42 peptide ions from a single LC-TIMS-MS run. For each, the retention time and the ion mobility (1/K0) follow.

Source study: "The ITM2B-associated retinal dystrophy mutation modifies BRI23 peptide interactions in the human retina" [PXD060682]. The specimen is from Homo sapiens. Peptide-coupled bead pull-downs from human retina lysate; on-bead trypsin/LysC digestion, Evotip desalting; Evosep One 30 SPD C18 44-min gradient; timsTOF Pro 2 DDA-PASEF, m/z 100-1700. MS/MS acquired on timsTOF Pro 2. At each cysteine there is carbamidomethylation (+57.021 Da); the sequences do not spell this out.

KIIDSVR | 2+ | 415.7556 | 8.5 min | 0.782
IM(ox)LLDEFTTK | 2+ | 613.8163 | 37.2 min | 0.926
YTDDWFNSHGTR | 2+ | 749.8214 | 20.8 min | 1.006
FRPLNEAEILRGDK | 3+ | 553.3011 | 24.3 min | 0.875
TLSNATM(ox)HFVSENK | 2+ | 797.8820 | 19.7 min | 1.078
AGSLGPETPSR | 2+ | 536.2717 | 9.9 min | 0.834
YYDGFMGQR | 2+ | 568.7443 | 20.9 min | 0.886
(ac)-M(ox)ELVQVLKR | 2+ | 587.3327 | 40.3 min | 0.921
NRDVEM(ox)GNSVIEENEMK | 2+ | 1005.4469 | 19.1 min | 1.153
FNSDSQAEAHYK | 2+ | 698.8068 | 8.0 min | 0.986
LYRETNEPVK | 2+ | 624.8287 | 7.8 min | 0.936
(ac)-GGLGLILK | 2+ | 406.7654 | 28.8 min | 0.769
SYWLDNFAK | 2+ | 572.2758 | 33.8 min | 0.896
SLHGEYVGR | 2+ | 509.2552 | 8.2 min | 0.854
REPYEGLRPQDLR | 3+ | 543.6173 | 18.3 min | 0.866
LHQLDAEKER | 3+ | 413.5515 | 6.4 min | 0.760
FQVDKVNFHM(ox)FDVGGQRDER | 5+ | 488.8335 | 31.8 min | 0.811
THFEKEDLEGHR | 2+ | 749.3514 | 8.1 min | 1.008
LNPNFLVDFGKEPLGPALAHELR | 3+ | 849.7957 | 41.4 min | 1.141
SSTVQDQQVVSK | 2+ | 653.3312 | 8.0 min | 0.931
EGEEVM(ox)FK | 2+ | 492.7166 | 17.0 min | 0.801
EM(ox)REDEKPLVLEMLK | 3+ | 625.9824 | 33.4 min | 0.867
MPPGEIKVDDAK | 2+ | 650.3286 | 13.2 min | 0.983
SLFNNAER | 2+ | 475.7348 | 14.9 min | 0.835
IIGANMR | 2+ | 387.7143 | 11.8 min | 0.753
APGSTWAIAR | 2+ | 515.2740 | 18.7 min | 0.840
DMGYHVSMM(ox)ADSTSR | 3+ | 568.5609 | 21.1 min | 0.791
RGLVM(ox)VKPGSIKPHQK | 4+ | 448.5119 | 8.9 min | 0.818
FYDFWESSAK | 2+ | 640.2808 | 33.8 min | 0.948
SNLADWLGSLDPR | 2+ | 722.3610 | 41.9 min | 1.017
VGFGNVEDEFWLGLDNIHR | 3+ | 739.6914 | 42.3 min | 0.986
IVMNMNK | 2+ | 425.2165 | 12.1 min | 0.751
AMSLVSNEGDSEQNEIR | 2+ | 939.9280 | 19.7 min | 1.117
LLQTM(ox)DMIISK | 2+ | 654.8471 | 33.5 min | 0.964
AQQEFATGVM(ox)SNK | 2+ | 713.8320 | 17.1 min | 1.005
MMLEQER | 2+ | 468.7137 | 12.3 min | 0.822
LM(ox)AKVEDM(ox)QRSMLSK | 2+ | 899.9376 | 18.9 min | 1.147
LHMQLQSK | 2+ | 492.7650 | 10.7 min | 0.842
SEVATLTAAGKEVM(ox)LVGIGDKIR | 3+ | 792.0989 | 38.1 min | 1.059
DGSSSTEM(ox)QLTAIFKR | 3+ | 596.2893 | 35.0 min | 0.844
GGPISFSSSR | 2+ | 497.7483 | 16.5 min | 0.822
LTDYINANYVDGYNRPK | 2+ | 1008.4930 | 25.6 min | 1.221